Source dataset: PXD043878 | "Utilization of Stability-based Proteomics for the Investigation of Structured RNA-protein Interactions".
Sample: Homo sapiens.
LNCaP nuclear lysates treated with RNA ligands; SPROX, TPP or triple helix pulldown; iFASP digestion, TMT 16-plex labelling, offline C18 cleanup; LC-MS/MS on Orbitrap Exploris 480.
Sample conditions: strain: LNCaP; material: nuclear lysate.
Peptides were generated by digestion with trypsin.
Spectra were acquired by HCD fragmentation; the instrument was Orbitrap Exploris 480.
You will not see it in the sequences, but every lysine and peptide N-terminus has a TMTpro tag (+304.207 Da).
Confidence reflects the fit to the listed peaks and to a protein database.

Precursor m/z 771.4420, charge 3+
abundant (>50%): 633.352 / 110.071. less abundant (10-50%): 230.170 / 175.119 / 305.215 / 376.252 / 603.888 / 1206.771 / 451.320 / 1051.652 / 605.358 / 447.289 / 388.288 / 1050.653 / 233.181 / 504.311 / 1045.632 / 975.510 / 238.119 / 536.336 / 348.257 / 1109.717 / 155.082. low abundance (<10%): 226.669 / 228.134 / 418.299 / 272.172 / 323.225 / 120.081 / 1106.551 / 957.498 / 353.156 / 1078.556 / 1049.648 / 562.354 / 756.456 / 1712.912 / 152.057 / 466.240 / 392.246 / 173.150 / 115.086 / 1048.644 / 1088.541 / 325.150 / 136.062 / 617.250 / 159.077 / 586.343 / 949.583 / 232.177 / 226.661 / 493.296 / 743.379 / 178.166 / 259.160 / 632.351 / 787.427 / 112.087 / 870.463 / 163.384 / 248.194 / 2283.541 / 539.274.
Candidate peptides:
1. AAGEPGTSMPPEKK - 0.99
Modified residues: only the fixed ones | Monoisotopic mass: 2311.3028 Da | Mass error: +0.6 ppm | Protein: E3 ubiquitin-protein ligase BRE1A (RNF20, Q5VTR2) | Location: 9-22 | Taxon: Homo sapiens | Precursor neutral mass: 2311.304 Da | Order not shown by the fragments: P5-G6, T7-S8, P11-K13
Annotated peaks: 305.22 (cleaved tag) | 348.26 (a1) | 376.25 (b1) | 447.29 (b2) | 451.32 (y1) | 504.31 (b3) | 603.89 (y5²⁺) | 605.36 (a4) | 633.35 (b4) | 756.46 (internal PPEK) | 787.43 (b6) | 870.46 (b7-H2O) | 957.50 (b8-H2O) | 975.51 (b8) | 1078.56 (a9) | 1088.54 (b9-H2O) | 1106.55 (b9) | 1109.72 (y4) | 1206.77 (y5)